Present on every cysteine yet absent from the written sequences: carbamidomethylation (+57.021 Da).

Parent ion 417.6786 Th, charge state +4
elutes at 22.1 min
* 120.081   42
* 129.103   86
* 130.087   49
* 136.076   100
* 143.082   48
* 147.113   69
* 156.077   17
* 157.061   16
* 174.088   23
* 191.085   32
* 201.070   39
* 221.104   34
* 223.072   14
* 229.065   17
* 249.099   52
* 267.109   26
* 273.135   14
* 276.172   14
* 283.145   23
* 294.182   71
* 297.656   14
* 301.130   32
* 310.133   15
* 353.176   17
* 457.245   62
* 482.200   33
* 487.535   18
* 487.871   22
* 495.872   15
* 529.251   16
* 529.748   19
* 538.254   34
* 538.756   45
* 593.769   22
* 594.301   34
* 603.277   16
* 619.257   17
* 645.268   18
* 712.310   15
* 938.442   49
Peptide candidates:
1) MNSMEHSEQHYFK (confidence 99%)
Chemical formula: C71H102N20O23S2
Explained intensity: 71%
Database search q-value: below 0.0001
Measured neutral mass: 1666.685 Da
Interpreted peaks:
m/z 120.081: imm(F)
m/z 129.103: y1-18
m/z 130.087: y1-17
m/z 136.076: imm(Y)
m/z 147.113: y1
m/z 229.065: b2-17
m/z 249.099: internal-EH-18
m/z 267.109: internal-EH
m/z 273.135: internal-HY-28
m/z 276.172: y2-18
m/z 294.182: y2
m/z 297.656: y4^2
m/z 301.130: internal-HY
m/z 353.176: y5-17^2
m/z 457.245: y3
m/z 482.200: internal-HSEQ
m/z 529.251: y8-18^2
m/z 529.748: y8-18^2 M+1
m/z 538.254: y8^2
m/z 538.756: y8^2 M+1
m/z 593.769: y9-18^2
m/z 594.301: y4
m/z 938.442: y7

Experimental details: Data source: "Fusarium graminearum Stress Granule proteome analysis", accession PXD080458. This sample is of Fusarium graminearum origin. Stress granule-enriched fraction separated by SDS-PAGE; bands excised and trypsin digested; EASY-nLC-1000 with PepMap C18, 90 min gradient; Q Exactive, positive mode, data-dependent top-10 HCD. Recorded for this sample: extract: stress granule-enriched fraction. The protease here was trypsin. The mass spectrometer was Q Exactive.